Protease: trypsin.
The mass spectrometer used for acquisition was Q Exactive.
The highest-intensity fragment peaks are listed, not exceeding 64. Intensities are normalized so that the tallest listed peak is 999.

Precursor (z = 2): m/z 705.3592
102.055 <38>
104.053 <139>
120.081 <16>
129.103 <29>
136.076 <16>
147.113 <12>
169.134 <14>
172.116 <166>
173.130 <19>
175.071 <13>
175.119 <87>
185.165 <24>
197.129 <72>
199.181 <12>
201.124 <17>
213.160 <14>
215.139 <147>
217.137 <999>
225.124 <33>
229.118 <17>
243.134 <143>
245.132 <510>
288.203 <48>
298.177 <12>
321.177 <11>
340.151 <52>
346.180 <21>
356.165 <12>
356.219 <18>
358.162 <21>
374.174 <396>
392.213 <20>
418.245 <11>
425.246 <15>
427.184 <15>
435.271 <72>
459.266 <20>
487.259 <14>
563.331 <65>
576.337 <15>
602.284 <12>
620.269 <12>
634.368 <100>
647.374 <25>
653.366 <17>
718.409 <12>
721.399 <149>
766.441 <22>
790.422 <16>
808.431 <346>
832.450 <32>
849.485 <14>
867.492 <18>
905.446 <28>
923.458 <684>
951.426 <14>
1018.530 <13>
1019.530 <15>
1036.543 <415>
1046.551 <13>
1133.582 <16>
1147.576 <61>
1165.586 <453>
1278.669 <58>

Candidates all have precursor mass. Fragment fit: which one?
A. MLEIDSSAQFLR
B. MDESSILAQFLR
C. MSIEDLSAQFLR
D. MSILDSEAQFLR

Best fit: A
b and y ions matched in the spectrum: 15 for A, 6 for B, 7 for C and 6 for D.

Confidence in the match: high, 99%
What each peak is: 102.055 (immonium E) | 104.053 (immonium M) | 120.081 (immonium F) | 175.071 (int(SS)) | 175.119 (y1) | 201.124 (int(ID-CO)) | 215.139 (int(LE-CO)) | 217.137 (a2) | 225.124 (int(LE-H2O)) | 229.118 (int(ID)) | 243.134 (int(LE)) | 245.132 (b2) | 288.203 (y2) | 340.151 (int(EID-H2O)) | 346.180 (a3) | 356.165 (b3-H2O) | 356.219 (int(LEI)) | 358.162 (int(EID)) | 374.174 (b3) | 418.245 (y3-NH3) | 435.271 (y3) | 459.266 (a4) | 487.259 (b4) | 563.331 (y4) | 602.284 (b5) | 634.368 (y5) | 721.399 (y6) | 790.422 (y7-H2O) | 808.431 (y7) | 905.446 (y8-H2O) | 923.458 (y8) | 1018.530 (y9-H2O) | 1019.530 (y9-H2O 13C) | 1036.543 (y9) | 1147.576 (y10-H2O) | 1165.586 (y10) | 1278.669 (y11)